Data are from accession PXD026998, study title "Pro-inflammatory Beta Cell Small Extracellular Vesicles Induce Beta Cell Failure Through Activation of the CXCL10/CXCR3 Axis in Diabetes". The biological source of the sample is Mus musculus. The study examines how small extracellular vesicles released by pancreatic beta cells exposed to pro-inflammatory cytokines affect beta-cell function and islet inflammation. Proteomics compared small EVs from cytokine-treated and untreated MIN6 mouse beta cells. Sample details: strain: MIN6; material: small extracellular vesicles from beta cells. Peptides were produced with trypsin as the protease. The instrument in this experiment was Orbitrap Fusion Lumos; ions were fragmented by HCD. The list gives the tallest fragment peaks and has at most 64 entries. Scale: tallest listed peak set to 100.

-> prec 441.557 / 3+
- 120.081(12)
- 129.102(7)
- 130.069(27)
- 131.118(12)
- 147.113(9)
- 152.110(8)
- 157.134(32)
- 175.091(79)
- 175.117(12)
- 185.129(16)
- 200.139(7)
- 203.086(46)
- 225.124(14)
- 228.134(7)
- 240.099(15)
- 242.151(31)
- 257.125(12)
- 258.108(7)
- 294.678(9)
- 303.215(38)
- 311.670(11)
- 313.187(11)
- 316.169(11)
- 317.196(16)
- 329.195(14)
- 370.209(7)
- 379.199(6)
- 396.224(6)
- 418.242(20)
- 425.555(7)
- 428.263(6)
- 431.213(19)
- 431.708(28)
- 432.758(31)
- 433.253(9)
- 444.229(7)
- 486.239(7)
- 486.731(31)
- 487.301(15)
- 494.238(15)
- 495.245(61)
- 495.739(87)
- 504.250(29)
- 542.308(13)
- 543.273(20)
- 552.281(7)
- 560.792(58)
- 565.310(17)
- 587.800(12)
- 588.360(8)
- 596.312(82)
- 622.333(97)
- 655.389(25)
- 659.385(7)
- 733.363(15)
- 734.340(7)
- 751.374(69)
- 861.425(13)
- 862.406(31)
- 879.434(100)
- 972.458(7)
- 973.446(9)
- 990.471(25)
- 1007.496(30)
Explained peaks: 147.113 [y1 +K]; 303.215 [y2 +R]; 152.110 [y2++]; 418.242 [y3 +D]; 565.310 [y4 +F]; 622.333 [y5 +G]; 311.670 [y5++]; 751.374 [y6 +E]; 879.434 [y7 +Q]; 1007.496 [y8 +Q]; 504.250 [y8++]; 560.792 [y9++ +L]; 596.312 [y10++ +A]; 203.086 [b2 +MA]; 316.169 [b3 +L]; 444.229 [b4 +Q]; 129.102 [y1-H2O]; 733.363 [y6-H2O]; 861.425 [y7-H2O]; 862.406 [y7-NH3]; 431.213 [y7-H2O++]; 431.708 [y7-NH3++]; 990.471 [y8-NH3]; 495.245 [y8-H2O++]; 495.739 [y8-NH3++]; 552.281 [y9-NH3++]; 587.800 [y10-NH3++]; 175.091 [a2]; 157.134 [int. AL-CO]; 185.129 [int. AL]; 240.099 [int. QE-H2O]; 242.151 [int. LQ]; 257.125 [int. QQ]; 258.108 [int. QE]; 313.187 [int. ALQ]; 370.209 [int. LQQ]; 120.081 [Imm-F]
Shortlist:
1. MALQQEGFDRK	firm
Mods: none; Matched intensity: 77%; Bond coverage: 10 of 10; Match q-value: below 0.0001; Order not shown by the fragments: none
Apparently also in the isolation window: QVLNVGPR (2+), giving 228.134 [b2]; 329.195 [y3]; 428.263 [y4]; 542.308 [y5]; 655.389 [y6]